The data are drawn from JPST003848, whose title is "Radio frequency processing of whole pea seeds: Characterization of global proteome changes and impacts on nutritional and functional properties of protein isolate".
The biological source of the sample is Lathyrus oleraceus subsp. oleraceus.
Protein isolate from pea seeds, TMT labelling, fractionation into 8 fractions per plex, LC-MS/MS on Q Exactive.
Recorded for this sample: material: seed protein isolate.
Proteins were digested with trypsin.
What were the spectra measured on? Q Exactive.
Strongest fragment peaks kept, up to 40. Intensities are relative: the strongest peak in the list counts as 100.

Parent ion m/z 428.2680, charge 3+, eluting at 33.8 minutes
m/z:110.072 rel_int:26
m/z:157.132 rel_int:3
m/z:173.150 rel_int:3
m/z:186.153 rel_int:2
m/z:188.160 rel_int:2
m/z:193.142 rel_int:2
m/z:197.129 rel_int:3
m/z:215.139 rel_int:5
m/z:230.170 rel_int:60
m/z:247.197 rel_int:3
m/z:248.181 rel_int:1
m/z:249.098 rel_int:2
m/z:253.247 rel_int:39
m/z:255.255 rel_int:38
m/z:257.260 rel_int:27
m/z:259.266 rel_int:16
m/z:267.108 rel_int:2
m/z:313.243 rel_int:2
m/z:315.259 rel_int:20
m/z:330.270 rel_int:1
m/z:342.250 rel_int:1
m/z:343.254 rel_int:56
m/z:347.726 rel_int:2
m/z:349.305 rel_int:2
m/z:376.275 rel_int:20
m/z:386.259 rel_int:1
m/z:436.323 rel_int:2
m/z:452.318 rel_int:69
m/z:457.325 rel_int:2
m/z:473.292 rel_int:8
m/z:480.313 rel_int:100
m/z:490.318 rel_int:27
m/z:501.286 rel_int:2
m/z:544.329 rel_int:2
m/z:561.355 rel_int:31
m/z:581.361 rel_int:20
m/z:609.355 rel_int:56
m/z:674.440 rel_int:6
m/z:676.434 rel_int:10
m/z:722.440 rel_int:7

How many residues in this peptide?
The peptide is 7 residues long.

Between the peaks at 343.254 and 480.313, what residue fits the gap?
Peak-to-peak difference 137.059; matches histidine (H), residue mass 137.059.

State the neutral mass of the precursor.
Subtract 1.00728 from the m/z and multiply the result by 3: 1281.782 Da.

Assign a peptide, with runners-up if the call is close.
[TMT6plex]-LHELANK[TMT6plex], probability 0.99

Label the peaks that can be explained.
b2+ = 480.313, a2+ = 452.318, cleaved tag = 230.170, b1+ = 343.254, b3+ = 609.355, y3+ = 561.355, y2+ = 490.318, Imm-H = 110.072, a1+ = 315.259, a3+ = 581.361, y1+ = 376.275, y2-NH3+ = 473.292, b4+ = 722.440, y4+ = 674.440, int(HE-H2O) = 249.098, y3-NH3+ = 544.329, int(HE) = 267.108

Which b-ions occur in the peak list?
b1, b2, b3 and b4.

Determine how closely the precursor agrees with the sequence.
+0.9 ppm, based on a calculated m/z of 428.2676.

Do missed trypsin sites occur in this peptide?
No site was missed.

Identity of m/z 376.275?
The peak at m/z 376.275 belongs to y1+, i.e. the last residue (K), charge 1+.